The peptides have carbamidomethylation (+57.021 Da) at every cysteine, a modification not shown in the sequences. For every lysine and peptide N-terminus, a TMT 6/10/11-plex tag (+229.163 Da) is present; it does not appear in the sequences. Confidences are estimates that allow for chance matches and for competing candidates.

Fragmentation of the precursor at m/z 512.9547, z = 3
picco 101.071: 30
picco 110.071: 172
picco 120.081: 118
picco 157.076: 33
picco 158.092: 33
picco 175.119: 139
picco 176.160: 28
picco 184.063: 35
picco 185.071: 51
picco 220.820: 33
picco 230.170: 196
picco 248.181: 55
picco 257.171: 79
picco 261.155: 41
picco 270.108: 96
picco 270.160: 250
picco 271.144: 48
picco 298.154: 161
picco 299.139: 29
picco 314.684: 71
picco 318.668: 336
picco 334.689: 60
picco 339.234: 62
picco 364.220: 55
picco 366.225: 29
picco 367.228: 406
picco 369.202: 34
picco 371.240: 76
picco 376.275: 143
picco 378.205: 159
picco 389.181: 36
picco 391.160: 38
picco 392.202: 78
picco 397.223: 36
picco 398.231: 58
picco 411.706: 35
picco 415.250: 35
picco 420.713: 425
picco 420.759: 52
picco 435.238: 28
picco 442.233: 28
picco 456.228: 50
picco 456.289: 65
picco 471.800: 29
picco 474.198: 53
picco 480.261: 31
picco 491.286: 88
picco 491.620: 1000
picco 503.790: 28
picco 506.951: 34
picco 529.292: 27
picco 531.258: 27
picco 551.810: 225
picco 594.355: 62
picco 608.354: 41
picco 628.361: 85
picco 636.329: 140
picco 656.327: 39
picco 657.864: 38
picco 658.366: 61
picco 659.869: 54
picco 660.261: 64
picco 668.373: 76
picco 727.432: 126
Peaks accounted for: 175.119 y_1 +R; 435.238 y_3 +IM[+15.9949]; 531.258 b_3 +DAD; 551.810 b_6^2+ +KVD; 608.354 b_7^2+ +I; 158.092 y_1-NH3; 371.240 y_3-CH4SO; 491.620 p-CH4SO^3+; 506.951 p-H2O^3+; 230.170 whole tag
Sequence: DADKVDIM[+15.9949]R (0.90)
Modified residues: oxidation on M8
Cleavages seen: 4 of 8
Precursor neutral mass: 1535.842 Da
Order taken from the database: D1-D3, K4-D6

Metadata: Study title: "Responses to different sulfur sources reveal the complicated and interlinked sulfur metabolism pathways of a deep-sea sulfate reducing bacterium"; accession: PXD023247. Organism: Oceanidesulfovibrio marinus. Sample conditions: run type: fraction series; strain: CS1; material: cells. Peptides were produced with trypsin as the protease. Instrument: Q Exactive Plus; fragmentation: HCD.